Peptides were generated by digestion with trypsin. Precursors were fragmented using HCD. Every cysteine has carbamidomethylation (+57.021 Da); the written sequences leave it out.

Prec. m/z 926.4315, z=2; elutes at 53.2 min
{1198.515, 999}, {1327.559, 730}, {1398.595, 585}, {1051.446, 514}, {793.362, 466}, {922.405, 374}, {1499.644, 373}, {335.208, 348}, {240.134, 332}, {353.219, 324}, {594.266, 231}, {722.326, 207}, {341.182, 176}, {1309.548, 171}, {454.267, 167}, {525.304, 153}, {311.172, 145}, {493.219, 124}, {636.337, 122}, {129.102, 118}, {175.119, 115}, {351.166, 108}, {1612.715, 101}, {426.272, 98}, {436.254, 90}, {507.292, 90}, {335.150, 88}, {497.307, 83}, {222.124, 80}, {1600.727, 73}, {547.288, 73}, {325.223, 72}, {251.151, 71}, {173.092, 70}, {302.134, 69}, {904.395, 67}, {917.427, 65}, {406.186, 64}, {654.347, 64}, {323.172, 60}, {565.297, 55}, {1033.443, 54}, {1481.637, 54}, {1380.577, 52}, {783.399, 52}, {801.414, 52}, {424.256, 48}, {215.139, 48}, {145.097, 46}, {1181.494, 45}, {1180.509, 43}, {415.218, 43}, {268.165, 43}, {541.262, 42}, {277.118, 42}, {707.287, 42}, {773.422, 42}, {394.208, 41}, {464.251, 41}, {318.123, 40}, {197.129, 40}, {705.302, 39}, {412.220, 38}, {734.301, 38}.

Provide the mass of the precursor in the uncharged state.
1850.848 Da = 2 × (m/z − 1.00728).

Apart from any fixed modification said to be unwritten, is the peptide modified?
Yes, record cyclisation to pyroglutamate on the N-terminus.

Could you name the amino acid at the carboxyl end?
The residue is arginine (R).

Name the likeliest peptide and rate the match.
[Gln->pyro-Glu]-QKLTAEFEEAQTSACR [99%]

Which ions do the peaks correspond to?
| m/z | ion |
|---|---|
| 145.097 | int. TA-CO |
| 173.092 | int. TA |
| 175.119 | y1 |
| 197.129 | int. LT-H2O |
| 215.139 | int. LT |
| 222.124 | b2-H2O |
| 240.134 | b2 |
| 277.118 | int. EF |
| 302.134 | int. TAE |
| 318.123 | y2-NH3 |
| 325.223 | a3 |
| 335.150 | y2 |
| 335.208 | b3-H2O |
| 353.219 | b3 |
| 406.186 | y3 |
| 415.218 | int. LTAE |
| 426.272 | a4 |
| 436.254 | b4-H2O |
| 454.267 | b4 |
| 493.219 | y4 |
| 497.307 | a5 |
| 507.292 | b5-H2O |
| 525.304 | b5 |
| 594.266 | y5 |
| 636.337 | b6-H2O |
| 654.347 | b6 |
| 705.302 | y6-NH3 |
| 722.326 | y6 |
| 773.422 | a7 |
| 783.399 | b7-H2O |
| 793.362 | y7 |
| 801.414 | b7 |
| 904.395 | y8-H2O |
| 917.427 | prec-H2O++ |
| 922.405 | y8 |
| 1033.443 | y9-H2O |
| 1051.446 | y9 |
| 1180.509 | y10-H2O |
| 1181.494 | y10-NH3 |
| 1198.515 | y10 |
| 1309.548 | y11-H2O |
| 1327.559 | y11 |
| 1380.577 | y12-H2O |
| 1398.595 | y12 |
| 1481.637 | y13-H2O |
| 1499.644 | y13 |
| 1612.715 | y14 |

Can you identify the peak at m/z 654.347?
m/z 654.347 = b6; the first 6 residues (QKLTAE), charge 1+.

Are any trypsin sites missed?
1; cleavage was missed after K2.

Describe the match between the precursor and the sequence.
Theoretical m/z 926.4307; mass error +0.8 ppm.

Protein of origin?
Ribosome-binding protein 1 (RRBP1, Q9P2E9), residues 1309 to 1324.